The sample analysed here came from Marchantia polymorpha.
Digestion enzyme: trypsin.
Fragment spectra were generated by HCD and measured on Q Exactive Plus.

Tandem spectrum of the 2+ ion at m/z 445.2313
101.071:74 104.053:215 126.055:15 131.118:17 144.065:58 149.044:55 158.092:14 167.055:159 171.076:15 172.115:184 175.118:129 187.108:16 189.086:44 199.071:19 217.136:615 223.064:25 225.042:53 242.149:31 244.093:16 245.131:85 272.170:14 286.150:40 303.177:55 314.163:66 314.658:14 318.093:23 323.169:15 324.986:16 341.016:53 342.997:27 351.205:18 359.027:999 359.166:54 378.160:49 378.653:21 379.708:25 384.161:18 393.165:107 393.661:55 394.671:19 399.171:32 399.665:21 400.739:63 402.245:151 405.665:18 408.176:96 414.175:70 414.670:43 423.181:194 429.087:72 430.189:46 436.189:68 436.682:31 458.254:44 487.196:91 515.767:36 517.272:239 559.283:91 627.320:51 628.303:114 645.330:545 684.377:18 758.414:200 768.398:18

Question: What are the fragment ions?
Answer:
175.118 → y1 +R
303.177 → y2 +Q
402.245 → y3 +V
517.272 → y4 +D
645.330 → y5 +Q
323.169 → y5²⁺
758.414 → y6 +L
379.708 → y6²⁺
245.131 → b2 +ML
158.092 → y1-NH3
286.150 → y2-NH3
627.320 → y5-H2O
628.303 → y5-NH3
314.163 → y5-H2O²⁺
314.658 → y5-NH3²⁺
217.136 → a2
242.149 → int. LQ
244.093 → int. QD
101.071 → immonium Q
104.053 → immonium M

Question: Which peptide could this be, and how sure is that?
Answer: MLQDVQR
Confidence in the match: secure, 99%

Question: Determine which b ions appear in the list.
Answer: b2.

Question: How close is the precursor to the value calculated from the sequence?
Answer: From the calculated m/z, 445.2316, an error of -0.8 ppm follows.